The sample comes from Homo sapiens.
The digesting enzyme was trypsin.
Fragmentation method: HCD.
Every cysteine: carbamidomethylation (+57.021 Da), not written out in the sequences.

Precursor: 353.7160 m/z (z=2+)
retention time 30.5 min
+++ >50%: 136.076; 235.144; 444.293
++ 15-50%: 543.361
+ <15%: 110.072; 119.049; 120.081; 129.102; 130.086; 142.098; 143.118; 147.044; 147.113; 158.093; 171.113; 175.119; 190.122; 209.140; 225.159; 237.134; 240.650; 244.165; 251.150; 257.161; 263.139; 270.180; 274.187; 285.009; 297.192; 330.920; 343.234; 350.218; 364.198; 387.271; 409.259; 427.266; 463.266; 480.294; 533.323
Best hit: YVGLVR 0.70; or YVGIVR 0.25
I/L variants: identical fragment masses.
Observed mass: 705.417 Da
Annotated peaks, taking the likeliest candidate: y4 = 444.293, imm Y = 136.076, a2 = 235.144, y5 = 543.361, y1 = 175.119, b2 = 263.139, y2-NH3 = 257.161, y4-NH3 = 427.266, y2 = 274.187, y3 = 387.271, int(VGL) = 270.180, int(GL) = 171.113, y1-NH3 = 158.093, int(GL-CO) = 143.118